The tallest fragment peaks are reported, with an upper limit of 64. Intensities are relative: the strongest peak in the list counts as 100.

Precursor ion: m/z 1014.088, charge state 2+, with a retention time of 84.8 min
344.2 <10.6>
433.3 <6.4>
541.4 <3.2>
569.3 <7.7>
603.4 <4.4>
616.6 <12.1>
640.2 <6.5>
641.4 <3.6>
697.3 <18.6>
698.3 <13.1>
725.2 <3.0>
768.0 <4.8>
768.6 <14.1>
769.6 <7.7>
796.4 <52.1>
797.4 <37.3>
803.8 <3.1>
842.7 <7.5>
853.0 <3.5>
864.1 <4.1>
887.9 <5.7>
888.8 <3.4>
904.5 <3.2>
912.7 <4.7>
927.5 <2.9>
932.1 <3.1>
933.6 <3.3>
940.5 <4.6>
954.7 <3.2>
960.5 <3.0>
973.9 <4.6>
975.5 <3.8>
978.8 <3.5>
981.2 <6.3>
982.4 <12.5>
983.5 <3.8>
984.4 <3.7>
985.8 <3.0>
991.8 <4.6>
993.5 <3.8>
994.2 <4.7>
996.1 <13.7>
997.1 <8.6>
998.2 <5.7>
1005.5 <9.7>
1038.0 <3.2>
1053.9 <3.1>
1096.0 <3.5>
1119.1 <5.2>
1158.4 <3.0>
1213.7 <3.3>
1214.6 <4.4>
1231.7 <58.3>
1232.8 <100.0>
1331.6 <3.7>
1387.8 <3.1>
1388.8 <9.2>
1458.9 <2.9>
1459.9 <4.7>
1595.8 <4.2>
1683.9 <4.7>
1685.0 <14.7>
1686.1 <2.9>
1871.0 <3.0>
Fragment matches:
b1: 344.2
y2: 433.3
a3: 541.4
b3: 569.3
y3: 603.4
y9 2+: 616.6
b4: 640.2
b5: 697.3
b6: 796.4
y9-H2O: 1213.7
y9-NH3: 1214.6
y9: 1231.7
y11: 1387.8
y12: 1458.9
y14: 1683.9
Rank 1: (tmt)-NPQAGVPPFSSLK(ac)GK(tmt) (prob. 99%)
Theoretical neutral mass: 2026.1617 Da
Bonds covered: 7 of 14
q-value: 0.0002
Protein: B-cell CLL/lymphoma 9-like protein (BCL9L, Q86UU0)
Neutral mass: 2026.161 Da
Order not fixed by the main ion series: P2-Q3, P7-L12, G14-K15

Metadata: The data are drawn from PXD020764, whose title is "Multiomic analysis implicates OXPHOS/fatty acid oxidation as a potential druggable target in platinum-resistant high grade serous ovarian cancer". This one is from Homo sapiens. Recorded for this sample: material: cells; health: high grade serous ovarian cancer; extract: acetyl-lysine peptide enrichment (acetylome); multiplexed conditions: cell line pairs (platinum-sensitive and resistant), carboplatin 8 h, 24 h or vehicle, plus bridge channel. Protein digestion was performed with trypsin. The instrument in this experiment was Orbitrap Fusion; ions were fragmented by CID. Fragments were measured at unit resolution, so match them within 0.5 m/z.